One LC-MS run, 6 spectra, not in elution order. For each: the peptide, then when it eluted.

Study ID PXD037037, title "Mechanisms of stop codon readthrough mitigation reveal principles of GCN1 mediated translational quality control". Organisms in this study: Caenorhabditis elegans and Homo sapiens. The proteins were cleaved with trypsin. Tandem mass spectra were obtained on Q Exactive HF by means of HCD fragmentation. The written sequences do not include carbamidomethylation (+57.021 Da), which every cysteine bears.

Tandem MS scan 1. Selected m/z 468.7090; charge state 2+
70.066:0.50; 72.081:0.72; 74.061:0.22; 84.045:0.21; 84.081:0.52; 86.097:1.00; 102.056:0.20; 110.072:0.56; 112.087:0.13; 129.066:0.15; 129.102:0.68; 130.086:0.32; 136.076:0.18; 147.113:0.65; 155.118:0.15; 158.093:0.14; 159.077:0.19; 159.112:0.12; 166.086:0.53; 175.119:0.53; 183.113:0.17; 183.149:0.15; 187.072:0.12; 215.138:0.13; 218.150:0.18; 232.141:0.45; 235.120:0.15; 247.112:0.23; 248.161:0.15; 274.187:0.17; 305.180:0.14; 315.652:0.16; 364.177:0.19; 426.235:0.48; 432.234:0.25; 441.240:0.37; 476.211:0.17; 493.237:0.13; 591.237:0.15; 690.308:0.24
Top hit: VM[Oxidation]VDEN[Deamidated]GR
P(correct): 98%
Alternative assignments: nothing close
Peak labels:
70.066:0.50 <?>; 72.081:0.72 <imm. V>; 74.061:0.22 <?>; 84.045:0.21 <imm. E-18>; 84.081:0.52 <?>; 86.097:1.00 <?>; 102.056:0.20 <imm. E>; 110.072:0.56 <?>; 112.087:0.13 <imm. R-17>; 129.066:0.15 <?>; 129.102:0.68 <?>; 130.086:0.32 <?>; 136.076:0.18 <?>; 147.113:0.65 <?>; 155.118:0.15 <?>; 158.093:0.14 <y1-17>; 159.077:0.19 <?>; 159.112:0.12 <?>; 166.086:0.53 <?>; 175.119:0.53 <y1>; 183.113:0.17 <b2-64>; 183.149:0.15 <?>; 187.072:0.12 <?>; 215.138:0.13 <?>; 218.150:0.18 <?>; 232.141:0.45 <y2>; 235.120:0.15 <?>; 247.112:0.23 <b2>; 248.161:0.15 <?>; 274.187:0.17 <?>; 305.180:0.14 <?>; 315.652:0.16 <?>; 364.177:0.19 <?>; 426.235:0.48 <?>; 432.234:0.25 <?>; 441.240:0.37 <?>; 476.211:0.17 <y4>; 493.237:0.13 <?>; 591.237:0.15 <y5>; 690.308:0.24 <y6>
RT: 17.9 min

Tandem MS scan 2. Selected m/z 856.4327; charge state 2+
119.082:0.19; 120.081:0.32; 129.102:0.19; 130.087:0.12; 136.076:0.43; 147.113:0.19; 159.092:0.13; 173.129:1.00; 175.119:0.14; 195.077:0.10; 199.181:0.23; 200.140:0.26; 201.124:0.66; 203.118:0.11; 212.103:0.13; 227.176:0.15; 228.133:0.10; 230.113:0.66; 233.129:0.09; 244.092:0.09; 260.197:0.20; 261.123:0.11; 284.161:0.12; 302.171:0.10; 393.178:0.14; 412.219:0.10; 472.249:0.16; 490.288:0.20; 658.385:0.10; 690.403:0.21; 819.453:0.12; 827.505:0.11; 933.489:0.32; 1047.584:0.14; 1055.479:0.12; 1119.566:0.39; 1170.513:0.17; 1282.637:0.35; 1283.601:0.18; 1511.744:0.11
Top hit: TVTQYWNESLTELK
P(correct): 99%
Alternative assignments: nothing close
Peak labels:
119.082:0.19 <?>; 120.081:0.32 <?>; 129.102:0.19 <y1-18>; 130.087:0.12 <y1-17>; 136.076:0.43 <imm. Y>; 147.113:0.19 <y1>; 159.092:0.13 <imm. W>; 173.129:1.00 <a2>; 175.119:0.14 <?>; 195.077:0.10 <?>; 199.181:0.23 <?>; 200.140:0.26 <?>; 201.124:0.66 <b2>; 203.118:0.11 <?>; 212.103:0.13 <internal TQ-18>; 227.176:0.15 <?>; 228.133:0.10 <?>; 230.113:0.66 <internal TQ>; 233.129:0.09 <?>; 244.092:0.09 <internal NE>; 260.197:0.20 <y2>; 261.123:0.11 <?>; 284.161:0.12 <b3-18>; 302.171:0.10 <b3>; 393.178:0.14 <internal TQY>; 412.219:0.10 <b4-18>; 472.249:0.16 <?>; 490.288:0.20 <y4>; 658.385:0.10 <?>; 690.403:0.21 <y6>; 819.453:0.12 <y7>; 827.505:0.11 <?>; 933.489:0.32 <y8>; 1047.584:0.14 <?>; 1055.479:0.12 <?>; 1119.566:0.39 <y9>; 1170.513:0.17 <?>; 1282.637:0.35 <y10>; 1283.601:0.18 <?>; 1511.744:0.11 <y12>
RT: 128.0 min

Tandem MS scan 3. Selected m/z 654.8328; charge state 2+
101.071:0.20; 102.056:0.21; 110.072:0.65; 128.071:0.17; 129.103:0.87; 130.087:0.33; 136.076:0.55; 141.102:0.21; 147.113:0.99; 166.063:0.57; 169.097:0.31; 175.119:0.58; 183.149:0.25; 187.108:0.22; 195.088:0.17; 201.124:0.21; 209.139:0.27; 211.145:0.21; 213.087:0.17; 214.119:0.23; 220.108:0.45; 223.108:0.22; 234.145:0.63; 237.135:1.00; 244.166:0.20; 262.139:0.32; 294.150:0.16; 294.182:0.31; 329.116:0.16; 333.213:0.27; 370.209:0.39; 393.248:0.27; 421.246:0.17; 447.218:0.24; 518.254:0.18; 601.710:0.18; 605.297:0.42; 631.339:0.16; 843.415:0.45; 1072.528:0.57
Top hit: VHGTAPDIAGQDK
P(correct): 99%
Alternative assignments: nothing close
Peak labels:
101.071:0.20 <imm. Q>; 102.056:0.21 <?>; 110.072:0.65 <imm. H>; 128.071:0.17 <?>; 129.103:0.87 <y1-18>; 130.087:0.33 <y1-17>; 136.076:0.55 <?>; 141.102:0.21 <internal AP-28>; 147.113:0.99 <y1>; 166.063:0.57 <?>; 169.097:0.31 <internal AP>; 175.119:0.58 <?>; 183.149:0.25 <?>; 187.108:0.22 <?>; 195.088:0.17 <internal HG>; 201.124:0.21 <?>; 209.139:0.27 <a2>; 211.145:0.21 <?>; 213.087:0.17 <internal PD>; 214.119:0.23 <?>; 220.108:0.45 <?>; 223.108:0.22 <?>; 234.145:0.63 <?>; 237.135:1.00 <b2>; 244.166:0.20 <?>; 262.139:0.32 <y2>; 294.150:0.16 <b3>; 294.182:0.31 <?>; 329.116:0.16 <?>; 333.213:0.27 <?>; 370.209:0.39 <internal IAGQ>; 393.248:0.27 <?>; 421.246:0.17 <?>; 447.218:0.24 <y4>; 518.254:0.18 <y5>; 601.710:0.18 <?>; 605.297:0.42 <y12^2+>; 631.339:0.16 <y6>; 843.415:0.45 <y8>; 1072.528:0.57 <y11>
RT: 29.2 min

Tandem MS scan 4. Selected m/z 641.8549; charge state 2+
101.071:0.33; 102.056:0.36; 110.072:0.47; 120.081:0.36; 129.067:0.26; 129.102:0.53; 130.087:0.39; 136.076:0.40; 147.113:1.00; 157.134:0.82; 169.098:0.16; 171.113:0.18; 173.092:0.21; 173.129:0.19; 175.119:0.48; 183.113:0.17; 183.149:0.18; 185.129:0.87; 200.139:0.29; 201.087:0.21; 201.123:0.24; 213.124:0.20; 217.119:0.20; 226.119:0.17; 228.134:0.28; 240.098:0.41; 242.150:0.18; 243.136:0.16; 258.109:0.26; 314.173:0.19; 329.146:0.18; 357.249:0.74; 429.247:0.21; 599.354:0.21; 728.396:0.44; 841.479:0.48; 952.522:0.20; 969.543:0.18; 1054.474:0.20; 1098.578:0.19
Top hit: LAEQLENQPIK
P(correct): 99%
Alternative assignments: nothing close
Peak labels:
101.071:0.33 <imm. Q>; 102.056:0.36 <imm. E>; 110.072:0.47 <?>; 120.081:0.36 <?>; 129.067:0.26 <?>; 129.102:0.53 <y1-18>; 130.087:0.39 <y1-17>; 136.076:0.40 <?>; 147.113:1.00 <y1>; 157.134:0.82 <a2>; 169.098:0.16 <?>; 171.113:0.18 <?>; 173.092:0.21 <internal AE-28>; 173.129:0.19 <?>; 175.119:0.48 <?>; 183.113:0.17 <?>; 183.149:0.18 <?>; 185.129:0.87 <b2>; 200.139:0.29 <?>; 201.087:0.21 <internal AE>; 201.123:0.24 <?>; 213.124:0.20 <?>; 217.119:0.20 <?>; 226.119:0.17 <internal QP>; 228.134:0.28 <?>; 240.098:0.41 <internal EQ-18>; 242.150:0.18 <internal QL>; 243.136:0.16 <internal LE>; 258.109:0.26 <internal EQ>; 314.173:0.19 <b3>; 329.146:0.18 <internal AEQ>; 357.249:0.74 <y3>; 429.247:0.21 <?>; 599.354:0.21 <y5>; 728.396:0.44 <y6>; 841.479:0.48 <y7>; 952.522:0.20 <y8-17>; 969.543:0.18 <y8>; 1054.474:0.20 <?>; 1098.578:0.19 <y9>
RT: 66.7 min

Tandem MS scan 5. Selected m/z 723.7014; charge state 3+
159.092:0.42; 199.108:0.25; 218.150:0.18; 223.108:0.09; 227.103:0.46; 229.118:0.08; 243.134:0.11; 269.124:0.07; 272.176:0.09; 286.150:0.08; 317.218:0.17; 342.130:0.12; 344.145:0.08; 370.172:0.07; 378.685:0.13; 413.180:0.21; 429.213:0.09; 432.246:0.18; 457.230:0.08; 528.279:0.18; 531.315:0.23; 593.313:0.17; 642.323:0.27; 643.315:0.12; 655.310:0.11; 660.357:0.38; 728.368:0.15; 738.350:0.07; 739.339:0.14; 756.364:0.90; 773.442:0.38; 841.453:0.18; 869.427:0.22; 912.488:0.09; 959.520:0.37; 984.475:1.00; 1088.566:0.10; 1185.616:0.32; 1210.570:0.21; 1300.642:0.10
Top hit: ERLENNIDPEWLEVDVAK
P(correct): 99%
Alternative assignments: nothing close
Peak labels:
159.092:0.42 <imm. W>; 199.108:0.25 <internal PE-28>; 218.150:0.18 <y2>; 223.108:0.09 <?>; 227.103:0.46 <internal PE>; 229.118:0.08 <internal ID>; 243.134:0.11 <internal LE>; 269.124:0.07 <b2-17>; 272.176:0.09 <?>; 286.150:0.08 <b2>; 317.218:0.17 <y3>; 342.130:0.12 <internal DPE>; 344.145:0.08 <internal EVD>; 370.172:0.07 <b6-17^2+>; 378.685:0.13 <b6^2+>; 413.180:0.21 <internal PEW>; 429.213:0.09 <internal EWL>; 432.246:0.18 <y4>; 457.230:0.08 <internal LEVD>; 528.279:0.18 <b4>; 531.315:0.23 <y5>; 593.313:0.17 <y10^2+>; 642.323:0.27 <b5>; 643.315:0.12 <?>; 655.310:0.11 <internal PEWLE>; 660.357:0.38 <y6>; 728.368:0.15 <a6>; 738.350:0.07 <b6-18>; 739.339:0.14 <b6-17>; 756.364:0.90 <b6>; 773.442:0.38 <y7>; 841.453:0.18 <?>; 869.427:0.22 <b14^2+>; 912.488:0.09 <?>; 959.520:0.37 <y8>; 984.475:1.00 <b8>; 1088.566:0.10 <y9>; 1185.616:0.32 <y10>; 1210.570:0.21 <b10>; 1300.642:0.10 <y11>
RT: 132.2 min

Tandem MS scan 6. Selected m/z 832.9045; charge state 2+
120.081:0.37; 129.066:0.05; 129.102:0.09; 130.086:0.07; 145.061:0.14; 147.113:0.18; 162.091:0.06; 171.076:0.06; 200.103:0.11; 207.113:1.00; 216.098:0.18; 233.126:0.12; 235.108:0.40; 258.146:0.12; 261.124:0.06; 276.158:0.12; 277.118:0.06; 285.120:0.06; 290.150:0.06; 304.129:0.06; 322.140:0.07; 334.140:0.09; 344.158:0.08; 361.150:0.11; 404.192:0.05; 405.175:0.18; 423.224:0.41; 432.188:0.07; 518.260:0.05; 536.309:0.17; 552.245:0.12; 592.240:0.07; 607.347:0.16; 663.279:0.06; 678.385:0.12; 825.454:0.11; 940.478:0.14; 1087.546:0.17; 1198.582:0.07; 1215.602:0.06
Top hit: SFSGAQFDFAAIFEK
P(correct): 99%
Alternative assignments: nothing close
Peak labels:
120.081:0.37 <imm. F>; 129.066:0.05 <internal GA>; 129.102:0.09 <y1-18>; 130.086:0.07 <y1-17>; 145.061:0.14 <internal SG>; 147.113:0.18 <y1>; 162.091:0.06 <?>; 171.076:0.06 <?>; 200.103:0.11 <internal AQ>; 207.113:1.00 <a2>; 216.098:0.18 <internal SGA>; 233.126:0.12 <?>; 235.108:0.40 <b2>; 258.146:0.12 <y2-18>; 261.124:0.06 <?>; 276.158:0.12 <y2>; 277.118:0.06 <internal FE>; 285.120:0.06 <?>; 290.150:0.06 <internal FAA>; 304.129:0.06 <b3-18>; 322.140:0.07 <b3>; 334.140:0.09 <internal DFA>; 344.158:0.08 <internal SGAQ>; 361.150:0.11 <b4-18>; 404.192:0.05 <internal GAQF>; 405.175:0.18 <internal DFAA>; 423.224:0.41 <y3>; 432.188:0.07 <b5-18>; 518.260:0.05 <?>; 536.309:0.17 <y4>; 552.245:0.12 <?>; 592.240:0.07 <?>; 607.347:0.16 <y5>; 663.279:0.06 <?>; 678.385:0.12 <y6>; 825.454:0.11 <y7>; 940.478:0.14 <y8>; 1087.546:0.17 <y9>; 1198.582:0.07 <y10-17>; 1215.602:0.06 <y10>
RT: 143.0 min